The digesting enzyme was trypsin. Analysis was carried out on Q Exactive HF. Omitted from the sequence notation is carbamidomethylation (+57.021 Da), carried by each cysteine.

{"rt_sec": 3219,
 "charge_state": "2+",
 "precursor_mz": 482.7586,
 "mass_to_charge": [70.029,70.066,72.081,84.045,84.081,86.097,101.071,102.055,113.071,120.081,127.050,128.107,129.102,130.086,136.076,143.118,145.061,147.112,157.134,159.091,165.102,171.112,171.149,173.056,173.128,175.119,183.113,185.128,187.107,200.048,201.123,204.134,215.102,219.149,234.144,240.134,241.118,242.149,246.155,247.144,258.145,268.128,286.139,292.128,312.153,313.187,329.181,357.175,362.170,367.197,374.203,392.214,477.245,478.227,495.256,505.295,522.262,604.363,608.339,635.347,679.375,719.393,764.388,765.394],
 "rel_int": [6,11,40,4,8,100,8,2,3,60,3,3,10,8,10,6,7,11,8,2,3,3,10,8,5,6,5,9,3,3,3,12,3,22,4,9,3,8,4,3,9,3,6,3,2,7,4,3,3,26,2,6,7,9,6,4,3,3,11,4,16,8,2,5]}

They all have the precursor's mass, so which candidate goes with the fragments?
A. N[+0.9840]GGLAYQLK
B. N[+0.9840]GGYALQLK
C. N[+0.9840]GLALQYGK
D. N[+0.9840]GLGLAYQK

Answer: C

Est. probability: 0.99
Assignments: 86.097 -> imm(L/I), 367.197 -> y3, 679.375 -> y6, 204.134 -> y2, 147.112 -> y1, 608.339 -> y5, 136.076 -> imm(Y), 129.102 -> y1-H2O, 185.128 -> internal-LA, 478.227 -> y4-NH3, 258.145 -> a3, 157.134 -> internal-LA-CO, 242.149 -> internal-LQ, 101.071 -> imm(Q), 173.056 -> b2, 84.081 -> imm(K-NH3), 130.086 -> y1-NH3, 313.187 -> internal-ALQ, 145.061 -> a2, 477.245 -> y4-H2O, 143.118 -> internal-GL-CO, 286.139 -> b3, 495.256 -> y4, 84.045 -> imm(Q-NH3), 329.181 -> a4, 171.112 -> internal-GL, 268.128 -> b3-H2O, 357.175 -> b4, 292.128 -> internal-QY, 187.107 -> y2-NH3